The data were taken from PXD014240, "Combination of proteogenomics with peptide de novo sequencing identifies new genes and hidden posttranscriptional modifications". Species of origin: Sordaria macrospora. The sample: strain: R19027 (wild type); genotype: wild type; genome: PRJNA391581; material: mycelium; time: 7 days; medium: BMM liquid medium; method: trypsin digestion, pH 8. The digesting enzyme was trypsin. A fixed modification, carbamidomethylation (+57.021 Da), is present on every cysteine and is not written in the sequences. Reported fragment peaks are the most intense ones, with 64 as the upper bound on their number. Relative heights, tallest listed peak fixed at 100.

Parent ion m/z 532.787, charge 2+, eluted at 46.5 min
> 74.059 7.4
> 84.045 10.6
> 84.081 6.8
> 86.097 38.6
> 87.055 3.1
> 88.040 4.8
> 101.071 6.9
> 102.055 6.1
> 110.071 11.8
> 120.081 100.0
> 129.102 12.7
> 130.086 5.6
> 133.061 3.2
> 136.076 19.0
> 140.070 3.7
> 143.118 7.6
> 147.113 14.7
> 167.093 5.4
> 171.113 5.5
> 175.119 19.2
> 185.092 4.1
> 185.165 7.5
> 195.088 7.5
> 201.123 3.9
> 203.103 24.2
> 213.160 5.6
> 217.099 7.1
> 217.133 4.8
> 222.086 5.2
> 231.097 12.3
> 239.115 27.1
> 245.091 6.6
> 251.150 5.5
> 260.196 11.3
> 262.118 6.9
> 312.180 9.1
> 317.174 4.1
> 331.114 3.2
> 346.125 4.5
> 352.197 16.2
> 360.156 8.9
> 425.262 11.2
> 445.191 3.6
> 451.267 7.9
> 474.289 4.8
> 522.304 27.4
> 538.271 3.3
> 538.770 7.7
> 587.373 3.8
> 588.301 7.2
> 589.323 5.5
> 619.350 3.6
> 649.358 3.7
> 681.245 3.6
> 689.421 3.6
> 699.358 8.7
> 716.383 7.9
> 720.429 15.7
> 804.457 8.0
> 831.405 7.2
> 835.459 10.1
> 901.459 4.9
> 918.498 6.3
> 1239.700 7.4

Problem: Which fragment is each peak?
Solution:
mz,ion
74.059,immonium T
84.081,immonium K-NH3
86.097,immonium L/I
87.055,immonium N
88.040,immonium D
120.081,immonium F
129.102,y1-H2O
130.086,y1-NH3
147.113,y1
245.091,b2-NH3
260.196,y2
262.118,b2
445.191,int. DTLD
474.289,y4
587.373,y5

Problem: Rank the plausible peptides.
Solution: FNDTLDVIK
Reliability: high

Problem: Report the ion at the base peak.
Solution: Assignment for m/z 120.081: immonium F, i.e. the immonium ion of phenylalanine.

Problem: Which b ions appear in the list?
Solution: b2.